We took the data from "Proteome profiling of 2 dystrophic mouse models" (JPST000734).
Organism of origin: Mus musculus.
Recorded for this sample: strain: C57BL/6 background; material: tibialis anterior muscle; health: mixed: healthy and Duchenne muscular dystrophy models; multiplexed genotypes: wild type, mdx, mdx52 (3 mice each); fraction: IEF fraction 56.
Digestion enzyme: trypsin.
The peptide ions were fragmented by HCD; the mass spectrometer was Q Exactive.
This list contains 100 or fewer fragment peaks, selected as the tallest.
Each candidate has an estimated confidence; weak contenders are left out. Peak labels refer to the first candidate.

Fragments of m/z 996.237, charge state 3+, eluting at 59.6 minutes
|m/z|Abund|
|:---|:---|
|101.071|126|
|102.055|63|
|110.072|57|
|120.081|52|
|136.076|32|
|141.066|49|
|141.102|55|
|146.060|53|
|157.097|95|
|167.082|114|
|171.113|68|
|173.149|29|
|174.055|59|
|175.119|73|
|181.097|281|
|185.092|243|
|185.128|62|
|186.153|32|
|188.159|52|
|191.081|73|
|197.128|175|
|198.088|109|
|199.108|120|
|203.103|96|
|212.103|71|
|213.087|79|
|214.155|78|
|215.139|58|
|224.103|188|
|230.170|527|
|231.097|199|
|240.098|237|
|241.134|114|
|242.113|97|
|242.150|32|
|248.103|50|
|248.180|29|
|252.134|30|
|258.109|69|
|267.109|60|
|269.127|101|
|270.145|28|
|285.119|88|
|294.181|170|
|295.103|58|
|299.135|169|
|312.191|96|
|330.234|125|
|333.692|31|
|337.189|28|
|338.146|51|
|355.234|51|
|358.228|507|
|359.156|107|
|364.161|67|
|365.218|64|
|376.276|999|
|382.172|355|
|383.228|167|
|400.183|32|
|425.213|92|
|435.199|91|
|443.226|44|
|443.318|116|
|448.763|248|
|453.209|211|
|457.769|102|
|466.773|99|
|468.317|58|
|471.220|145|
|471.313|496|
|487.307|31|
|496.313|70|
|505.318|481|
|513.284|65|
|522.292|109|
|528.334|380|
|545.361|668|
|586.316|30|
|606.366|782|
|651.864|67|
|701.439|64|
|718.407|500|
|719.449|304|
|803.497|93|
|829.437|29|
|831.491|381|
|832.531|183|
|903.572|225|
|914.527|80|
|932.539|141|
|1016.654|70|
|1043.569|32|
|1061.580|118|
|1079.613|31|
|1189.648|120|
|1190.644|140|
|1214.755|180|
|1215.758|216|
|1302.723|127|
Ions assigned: 376.276 y1 | 606.366 y3 | 230.170 intact tag | 358.228 b1 | 718.407 b4 | 471.313 b2 | 505.318 y2 | 831.491 b5 | 528.334 b3 | 719.449 y4 | 181.097 PT-18 internal | 185.092 PS internal | 240.098 EQ-18 internal | 903.572 y6 | 1215.758 y9+i | 231.097 TE internal | 224.103 PSG-18 internal | 832.531 y5 | 1214.755 y9 | 197.128 LT-18 internal | 294.181 PTL-18 internal | 299.135 PSGG internal | 383.228 APTL internal | 471.220 PSGGTA internal | 932.539 b6 | 1190.644 b8+i | 1302.723 b9 | 101.071 imm. Q | 330.234 a1 | 1189.648 b8 | 199.108 PT internal | 1061.580 b7 | 443.318 a2 | 167.082 PS-18 internal | 359.156 TEQ internal | 242.113 PSG internal | 312.191 PTL internal | 203.103 TE-28 internal | 157.097 PS-28 internal | 803.497 a5 | 914.527 b6-18 | 213.087 TE-18 internal | 214.155 QL-28 internal | 1016.654 y7 | 496.313 PTLAL internal | 258.109 EQ internal | 171.113 IG internal | 701.439 y4-18 | 102.055 imm. E | 185.128 LA internal | 215.139 LT internal | 248.103 GW[Trp->Kynurenin] internal | 242.150 QL internal | 400.183 PSGGT internal | 1043.569 b7-18 | 487.307 y2-18 | 252.134 TAP-18 internal | 270.145 TAP internal
Likeliest peptide: [TMT6plex]-QIGW[Trp->Kynurenin]LTEQLPSGGTAPTLALLTEK[TMT6plex] - 90%
Modifications: a TMT 6/10/11-plex tag on the N-terminus, oxidation to kynurenine on W4 and a TMT 6/10/11-plex tag on K24 | Elemental formula: C129[13C]8H226N30[15N]2O41 | Bond coverage: 17 of 23 | Species: Mus musculus | Observed mass: 2985.689 Da